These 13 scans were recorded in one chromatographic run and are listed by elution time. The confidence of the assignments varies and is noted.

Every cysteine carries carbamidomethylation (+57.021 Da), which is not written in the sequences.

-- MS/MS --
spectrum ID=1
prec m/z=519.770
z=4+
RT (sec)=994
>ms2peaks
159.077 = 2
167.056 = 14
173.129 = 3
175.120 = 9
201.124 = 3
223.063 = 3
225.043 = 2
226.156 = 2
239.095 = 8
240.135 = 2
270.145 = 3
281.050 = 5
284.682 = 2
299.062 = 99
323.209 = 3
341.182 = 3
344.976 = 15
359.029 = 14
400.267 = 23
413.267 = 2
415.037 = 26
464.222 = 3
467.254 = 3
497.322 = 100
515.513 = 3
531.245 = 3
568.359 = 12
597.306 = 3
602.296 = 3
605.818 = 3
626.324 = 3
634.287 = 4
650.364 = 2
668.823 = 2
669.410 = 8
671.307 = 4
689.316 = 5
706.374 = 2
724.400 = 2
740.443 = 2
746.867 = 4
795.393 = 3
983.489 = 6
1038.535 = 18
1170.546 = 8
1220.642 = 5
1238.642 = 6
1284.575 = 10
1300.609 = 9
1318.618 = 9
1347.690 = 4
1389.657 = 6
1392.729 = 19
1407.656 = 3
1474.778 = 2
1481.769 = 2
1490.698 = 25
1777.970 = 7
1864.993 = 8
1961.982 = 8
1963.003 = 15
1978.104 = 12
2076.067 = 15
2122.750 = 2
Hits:
1. LSSAKPRPSSAS(+79.97)SATAPPKR [25%]
2. LSSAKPRPS(+79.97)SASSATAPPKR [25%]
3. LSSAKPRPSSASS(+79.97)ATAPPKR [25%]
4. LSSAKPRPSS(+79.97)ASSATAPPKR [25%]
Interpreted peaks, taking the likeliest candidate:
m/z 175.120: y1
m/z 400.267: y3
m/z 497.322: y4
m/z 568.359: y5
m/z 284.682: y5++
m/z 669.410: y6
m/z 746.867: y14++
m/z 795.393: y15++
m/z 1963.003: y19
m/z 201.124: b2
m/z 740.443: b7
m/z 668.823: b13++
m/z 1407.656: b14
m/z 1777.970: y18-H3PO4
m/z 1864.993: y19-H3PO4
m/z 270.145: b3-H2O
m/z 341.182: b4-H2O
m/z 1238.642: b13-H3PO4
m/z 1318.618: b13-H2O
m/z 1389.657: b14-H2O
m/z 1490.698: b15-H2O
m/z 1481.769: b16-H3PO4
m/z 173.129: a2
m/z 515.513: precursor-NH3++++
m/z 1038.535: precursor++
m/z 2076.067: precursor
m/z 159.077: int SA
m/z 226.156: int KP
m/z 323.209: int PPK

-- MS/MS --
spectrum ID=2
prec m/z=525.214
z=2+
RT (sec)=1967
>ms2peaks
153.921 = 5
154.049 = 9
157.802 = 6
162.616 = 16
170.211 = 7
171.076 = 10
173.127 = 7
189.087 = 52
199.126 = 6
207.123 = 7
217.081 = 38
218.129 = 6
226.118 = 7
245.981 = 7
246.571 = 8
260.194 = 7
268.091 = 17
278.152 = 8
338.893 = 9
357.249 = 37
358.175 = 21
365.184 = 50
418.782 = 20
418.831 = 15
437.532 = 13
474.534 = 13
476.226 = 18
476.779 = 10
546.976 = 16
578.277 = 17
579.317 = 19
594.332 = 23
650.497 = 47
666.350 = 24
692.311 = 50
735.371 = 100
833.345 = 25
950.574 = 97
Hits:
1. SES(+79.97)STLSMK [98%]
PTMs: phosphorylation on S3
Interpreted peaks:
m/z 278.152: y2
m/z 365.184: y3
m/z 579.317: y5
m/z 666.350: y6
m/z 833.345: y7
m/z 217.081: b2
m/z 735.371: y7-H3PO4
m/z 189.087: a2
m/z 476.226: precursor-H3PO4++

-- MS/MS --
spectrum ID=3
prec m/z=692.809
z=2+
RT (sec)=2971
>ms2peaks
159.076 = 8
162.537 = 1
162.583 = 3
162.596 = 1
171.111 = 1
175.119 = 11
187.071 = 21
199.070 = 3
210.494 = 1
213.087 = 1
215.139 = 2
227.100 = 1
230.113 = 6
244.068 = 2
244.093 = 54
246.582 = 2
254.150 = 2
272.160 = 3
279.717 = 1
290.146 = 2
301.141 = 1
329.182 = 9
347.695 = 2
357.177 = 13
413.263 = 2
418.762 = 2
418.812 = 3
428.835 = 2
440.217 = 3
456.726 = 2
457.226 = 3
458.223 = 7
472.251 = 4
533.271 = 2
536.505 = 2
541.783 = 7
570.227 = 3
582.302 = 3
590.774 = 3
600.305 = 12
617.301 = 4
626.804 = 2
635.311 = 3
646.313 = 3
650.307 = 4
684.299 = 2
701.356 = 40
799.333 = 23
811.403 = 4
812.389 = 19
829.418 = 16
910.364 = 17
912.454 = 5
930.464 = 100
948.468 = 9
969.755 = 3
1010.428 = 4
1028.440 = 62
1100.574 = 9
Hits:
1. DAGLTQTQS(+79.97)LDR [99%]
PTMs: phosphorylation on S9
Interpreted peaks:
m/z 175.119: y1
m/z 290.146: y2
m/z 570.227: y4
m/z 799.333: y6
m/z 1028.440: y8
m/z 187.071: b2
m/z 244.093: b3
m/z 357.177: b4
m/z 458.223: b5
m/z 472.251: y4-H3PO4
m/z 600.305: y5-H3PO4
m/z 701.356: y6-H3PO4
m/z 829.418: y7-H3PO4
m/z 910.364: y7-NH3
m/z 930.464: y8-H3PO4
m/z 1010.428: y8-H2O
m/z 1100.574: y10-H3PO4
m/z 590.774: y10-H2O++
m/z 440.217: b5-H2O
m/z 159.076: a2
m/z 329.182: a4
m/z 684.299: precursor-NH3++
m/z 171.111: int GL
m/z 215.139: int LT
m/z 230.113: int TQ
m/z 254.150: int GLT-H2O
m/z 272.160: int GLT

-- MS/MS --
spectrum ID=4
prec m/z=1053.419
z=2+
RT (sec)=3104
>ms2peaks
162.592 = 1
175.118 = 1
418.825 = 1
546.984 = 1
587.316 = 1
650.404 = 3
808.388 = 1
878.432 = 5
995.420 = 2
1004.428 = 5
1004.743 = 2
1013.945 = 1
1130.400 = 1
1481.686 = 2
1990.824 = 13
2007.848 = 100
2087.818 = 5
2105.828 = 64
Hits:
1. DTERGS(+79.97)EEEDQYPSLDR [60%]
2. DT(+79.97)ERGSEEEDQYPSLDR [30%]
Interpreted peaks, taking the likeliest candidate:
m/z 175.118: y1
m/z 587.316: y5
m/z 878.432: y7
m/z 1990.824: y16
m/z 1004.428: precursor-H3PO4++
m/z 2105.828: precursor

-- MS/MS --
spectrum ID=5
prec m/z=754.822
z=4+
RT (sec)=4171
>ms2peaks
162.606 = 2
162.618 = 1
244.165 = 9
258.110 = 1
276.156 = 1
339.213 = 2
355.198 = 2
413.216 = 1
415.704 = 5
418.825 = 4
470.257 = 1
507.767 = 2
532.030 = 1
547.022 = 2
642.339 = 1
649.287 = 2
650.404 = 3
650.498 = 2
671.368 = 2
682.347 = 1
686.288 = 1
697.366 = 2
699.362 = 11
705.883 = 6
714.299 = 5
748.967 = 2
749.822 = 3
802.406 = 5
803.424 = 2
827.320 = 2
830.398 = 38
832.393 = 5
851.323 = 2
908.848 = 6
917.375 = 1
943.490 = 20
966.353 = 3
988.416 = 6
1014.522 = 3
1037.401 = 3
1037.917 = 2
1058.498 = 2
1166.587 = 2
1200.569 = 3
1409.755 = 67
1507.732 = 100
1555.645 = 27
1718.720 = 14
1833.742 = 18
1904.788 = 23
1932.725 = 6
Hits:
1. RPMGSLGMLAADYGAGS(+79.97)DEEEEEKHEK [90%]
PTMs: phosphorylation on S17
Interpreted peaks:
m/z 276.156: y2
m/z 413.216: y3
m/z 827.320: y14++
m/z 908.848: y15++
m/z 966.353: y16++
m/z 1037.401: y18++
m/z 642.339: b6
m/z 699.362: b7
m/z 830.398: b8
m/z 415.704: b8++
m/z 943.490: b9
m/z 1014.522: b10
m/z 507.767: b10++
m/z 1200.569: b12
m/z 714.299: y12-H3PO4++
m/z 749.822: y13-H3PO4++
m/z 1555.645: y14-H3PO4
m/z 1718.720: y15-H3PO4
m/z 1833.742: y16-H3PO4
m/z 917.375: y16-H3PO4++
m/z 1904.788: y17-H3PO4
m/z 988.416: y18-H3PO4++
m/z 671.368: a7
m/z 802.406: a8
m/z 258.110: int AAD

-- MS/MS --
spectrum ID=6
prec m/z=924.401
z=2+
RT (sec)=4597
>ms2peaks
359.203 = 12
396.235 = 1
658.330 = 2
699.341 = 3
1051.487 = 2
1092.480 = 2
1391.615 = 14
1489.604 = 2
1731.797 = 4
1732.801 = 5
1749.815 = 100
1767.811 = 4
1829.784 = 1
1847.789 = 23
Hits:
1. RGLS(+79.97)FDYTEPQDPSR [90%]
PTMs: phosphorylation on S4
Interpreted peaks:
m/z 359.203: y3
m/z 699.341: y6
m/z 1092.480: y9
m/z 1489.604: b12
m/z 396.235: b4-H3PO4
m/z 658.330: b6-H3PO4
m/z 1051.487: b9-H3PO4
m/z 1391.615: b12-H3PO4
m/z 1847.789: precursor

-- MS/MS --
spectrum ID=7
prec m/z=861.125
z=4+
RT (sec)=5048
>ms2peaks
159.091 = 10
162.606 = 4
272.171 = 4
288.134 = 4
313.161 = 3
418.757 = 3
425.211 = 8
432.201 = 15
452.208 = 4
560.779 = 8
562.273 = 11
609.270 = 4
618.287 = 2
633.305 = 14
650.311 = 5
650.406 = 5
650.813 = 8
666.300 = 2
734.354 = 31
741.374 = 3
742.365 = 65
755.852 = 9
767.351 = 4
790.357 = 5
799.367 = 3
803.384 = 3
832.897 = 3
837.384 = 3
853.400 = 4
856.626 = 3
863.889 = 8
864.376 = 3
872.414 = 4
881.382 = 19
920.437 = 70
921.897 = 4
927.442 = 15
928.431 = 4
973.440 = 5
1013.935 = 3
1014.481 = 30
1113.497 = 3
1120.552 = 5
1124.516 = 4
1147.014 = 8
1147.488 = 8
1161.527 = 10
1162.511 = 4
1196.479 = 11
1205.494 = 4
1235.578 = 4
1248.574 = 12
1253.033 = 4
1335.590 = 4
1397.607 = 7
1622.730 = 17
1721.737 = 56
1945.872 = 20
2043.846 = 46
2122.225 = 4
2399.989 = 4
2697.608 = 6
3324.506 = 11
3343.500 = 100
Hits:
1. RS(+79.97)SISRPETTSDLSEDSDYDSIWTAHSYR [35%]
2. RSS(+79.97)ISRPETTSDLSEDSDYDSIWTAHSYR [35%]
3. RSSIS(+79.97)RPETTSDLSEDSDYDSIWTAHSYR [20%]
Interpreted peaks, taking the likeliest candidate:
m/z 425.211: y3
m/z 562.273: y4
m/z 633.305: y5
m/z 734.354: y6
m/z 920.437: y7
m/z 1120.552: y9
m/z 560.779: y9++
m/z 1235.578: y10
m/z 618.287: y10++
m/z 973.440: y25+++
m/z 767.351: b6
m/z 1397.607: b12
m/z 755.852: b13++
m/z 799.367: b14++
m/z 863.889: b15++
m/z 2043.846: b18
m/z 452.208: y7-NH3++
m/z 313.161: b3-H3PO4
m/z 650.311: b12-H3PO4++
m/z 790.357: b14-H2O++
m/z 872.414: b16-H3PO4++
m/z 1945.872: b18-H3PO4
m/z 1013.935: b18-NH3++
m/z 1196.479: b21-NH3++
m/z 1253.033: b22-NH3++
m/z 856.626: precursor-H2O++++
m/z 159.091: imm W

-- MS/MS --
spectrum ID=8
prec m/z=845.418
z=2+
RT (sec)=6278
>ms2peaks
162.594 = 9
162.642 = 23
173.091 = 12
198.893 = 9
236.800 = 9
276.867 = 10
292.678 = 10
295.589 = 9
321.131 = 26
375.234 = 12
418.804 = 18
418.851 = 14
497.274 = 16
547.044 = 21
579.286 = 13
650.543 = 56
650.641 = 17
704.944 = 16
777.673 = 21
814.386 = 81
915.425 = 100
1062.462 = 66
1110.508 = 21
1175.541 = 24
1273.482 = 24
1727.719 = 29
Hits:
1. TAATGLLM(+15.99)TPY(+79.97)VVTR [90%]
PTMs: oxidation on M8 and phosphorylation on Y11
Interpreted peaks:
m/z 375.234: y3
m/z 814.386: y6
m/z 915.425: y7
m/z 1062.462: y8
m/z 1175.541: y9
m/z 173.091: b2
m/z 497.274: b6-H2O

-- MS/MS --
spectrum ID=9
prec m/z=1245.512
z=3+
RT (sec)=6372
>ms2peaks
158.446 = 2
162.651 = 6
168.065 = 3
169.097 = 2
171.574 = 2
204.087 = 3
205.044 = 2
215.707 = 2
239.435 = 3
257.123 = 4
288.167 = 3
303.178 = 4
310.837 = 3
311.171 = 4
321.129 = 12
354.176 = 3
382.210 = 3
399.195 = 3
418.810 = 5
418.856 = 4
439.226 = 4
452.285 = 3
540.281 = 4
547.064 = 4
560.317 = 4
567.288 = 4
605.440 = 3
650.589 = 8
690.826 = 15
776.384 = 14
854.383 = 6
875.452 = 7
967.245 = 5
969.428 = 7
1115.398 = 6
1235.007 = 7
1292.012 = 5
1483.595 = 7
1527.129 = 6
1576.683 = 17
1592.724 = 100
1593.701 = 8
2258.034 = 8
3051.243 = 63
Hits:
1. AAAGQS(+79.97)VSVSVDDGGDDWETDPDFENDVSEKEQR [35%]
2. AAAGQSVS(+79.97)VSVDDGGDDWETDPDFENDVSEKEQR [30%]
3. AAAGQSVSVS(+79.97)VDDGGDDWETDPDFENDVSEKEQR [25%]
Interpreted peaks, taking the likeliest candidate:
m/z 303.178: y2
m/z 560.317: y4
m/z 776.384: y6
m/z 875.452: y7
m/z 690.826: y11++
m/z 1592.724: y13
m/z 854.383: y14++
m/z 969.428: y16++
m/z 1292.012: y22++
m/z 399.195: b5
m/z 1483.595: y26-NH3++
m/z 1527.129: y27-NH3++
m/z 1576.683: y28-NH3++
m/z 567.288: b7-H3PO4
m/z 257.123: int AGQ

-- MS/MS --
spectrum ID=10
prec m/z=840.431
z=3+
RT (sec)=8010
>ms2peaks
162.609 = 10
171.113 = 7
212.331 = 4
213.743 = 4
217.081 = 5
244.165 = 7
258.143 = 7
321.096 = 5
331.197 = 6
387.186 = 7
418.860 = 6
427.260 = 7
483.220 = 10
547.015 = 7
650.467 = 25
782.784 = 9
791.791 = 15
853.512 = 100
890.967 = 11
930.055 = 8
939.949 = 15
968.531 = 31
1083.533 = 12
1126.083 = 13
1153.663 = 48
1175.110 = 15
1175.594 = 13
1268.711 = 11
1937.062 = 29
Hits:
1. AVSEVS(+79.97)INRSLDSLDPAGLLASPK [35%]
2. AVSEVSINRS(+79.97)LDSLDPAGLLASPK [30%]
3. AVSEVSINRSLDS(+79.97)LDPAGLLASPK [25%]
Interpreted peaks, taking the likeliest candidate:
m/z 244.165: y2
m/z 331.197: y3
m/z 853.512: y9
m/z 427.260: y9++
m/z 968.531: y10
m/z 171.113: b2
m/z 258.143: b3
m/z 387.186: b4
m/z 1126.083: y22-H3PO4++
m/z 217.081: int SE

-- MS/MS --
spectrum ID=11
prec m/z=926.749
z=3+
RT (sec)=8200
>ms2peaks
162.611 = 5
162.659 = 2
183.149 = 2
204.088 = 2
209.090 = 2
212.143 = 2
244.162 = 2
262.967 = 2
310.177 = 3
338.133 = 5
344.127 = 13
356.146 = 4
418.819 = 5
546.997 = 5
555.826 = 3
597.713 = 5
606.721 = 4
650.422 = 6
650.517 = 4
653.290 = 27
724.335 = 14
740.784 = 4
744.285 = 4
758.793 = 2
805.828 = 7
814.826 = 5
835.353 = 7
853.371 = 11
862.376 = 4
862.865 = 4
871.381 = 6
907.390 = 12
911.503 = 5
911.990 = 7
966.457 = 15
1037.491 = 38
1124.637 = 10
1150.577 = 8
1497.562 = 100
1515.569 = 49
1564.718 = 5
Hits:
1. EHS(+79.97)NEHVTESVADLLALEAPMDYK [40%]
2. EHSNEHVTES(+79.97)VADLLALEAPMDYK [35%]
3. EHSNEHVT(+79.97)ESVADLLALEAPMDYK [15%]
Interpreted peaks, taking the likeliest candidate:
m/z 310.177: y2
m/z 653.290: y5
m/z 724.335: y6
m/z 853.371: y7
m/z 966.457: y8
m/z 1037.491: y9
m/z 1150.577: y10
m/z 1515.569: b13
m/z 814.826: b14++
m/z 871.381: b15++
m/z 835.353: y7-H2O
m/z 606.721: b10-H2O++
m/z 1497.562: b13-H2O
m/z 805.828: b14-H2O++
m/z 862.376: b15-H2O++
m/z 862.865: b15-NH3++
m/z 344.127: int PMD

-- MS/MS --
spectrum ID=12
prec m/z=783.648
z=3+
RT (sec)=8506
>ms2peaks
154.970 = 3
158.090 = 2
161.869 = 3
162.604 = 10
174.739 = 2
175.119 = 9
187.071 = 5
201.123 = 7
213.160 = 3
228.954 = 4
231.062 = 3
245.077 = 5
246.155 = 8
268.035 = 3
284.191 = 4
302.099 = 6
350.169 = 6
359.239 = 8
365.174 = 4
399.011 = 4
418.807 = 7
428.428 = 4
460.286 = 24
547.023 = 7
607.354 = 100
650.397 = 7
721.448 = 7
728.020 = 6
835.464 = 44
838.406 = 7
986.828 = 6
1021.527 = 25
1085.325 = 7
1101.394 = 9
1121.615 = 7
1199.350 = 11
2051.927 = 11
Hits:
1. VLDS(+79.97)DEDDDDEGEDIFTIAR [90%]
PTMs: phosphorylation on S4
Interpreted peaks:
m/z 175.119: y1
m/z 246.155: y2
m/z 359.239: y3
m/z 460.286: y4
m/z 607.354: y5
m/z 835.464: y7
m/z 1021.527: y9
m/z 213.160: b2
m/z 1199.350: b10
m/z 158.090: y1-NH3
m/z 187.071: int EG
m/z 231.062: int DD
m/z 245.077: int DE
m/z 302.099: int DEG

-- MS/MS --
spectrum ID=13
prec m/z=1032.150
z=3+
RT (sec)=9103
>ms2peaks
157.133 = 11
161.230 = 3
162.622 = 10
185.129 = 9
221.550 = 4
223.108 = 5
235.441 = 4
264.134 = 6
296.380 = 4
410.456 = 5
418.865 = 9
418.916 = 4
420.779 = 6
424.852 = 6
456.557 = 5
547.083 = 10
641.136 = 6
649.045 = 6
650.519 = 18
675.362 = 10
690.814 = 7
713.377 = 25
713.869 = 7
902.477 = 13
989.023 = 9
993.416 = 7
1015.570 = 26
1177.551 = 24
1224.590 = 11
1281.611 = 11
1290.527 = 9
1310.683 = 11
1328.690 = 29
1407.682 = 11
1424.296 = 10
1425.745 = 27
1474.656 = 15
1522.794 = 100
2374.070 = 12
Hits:
1. ALSYDDNLERPMS(+79.97)PPPTDINISNLWR [90%]
PTMs: phosphorylation on S13
Interpreted peaks:
m/z 675.362: y5
m/z 902.477: y7
m/z 1015.570: y8
m/z 1328.690: y11
m/z 1425.745: y12
m/z 713.377: y12++
m/z 1522.794: y13
m/z 185.129: b2
m/z 1177.551: b10
m/z 1310.683: y11-H2O
m/z 1281.611: y22-H3PO4++
m/z 1474.656: b13-H3PO4
m/z 157.133: a2

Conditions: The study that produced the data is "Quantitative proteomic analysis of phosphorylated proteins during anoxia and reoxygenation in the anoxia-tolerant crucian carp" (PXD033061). Sample source (organism): Carassius carassius. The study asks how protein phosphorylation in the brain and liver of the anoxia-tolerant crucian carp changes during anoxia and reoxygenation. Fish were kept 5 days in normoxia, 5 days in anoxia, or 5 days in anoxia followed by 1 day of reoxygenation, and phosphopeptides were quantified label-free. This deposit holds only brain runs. Sample details: material: brain; extract: phosphopeptides (TiO2 enrichment). The protease here was trypsin. The instrument was Q Exactive.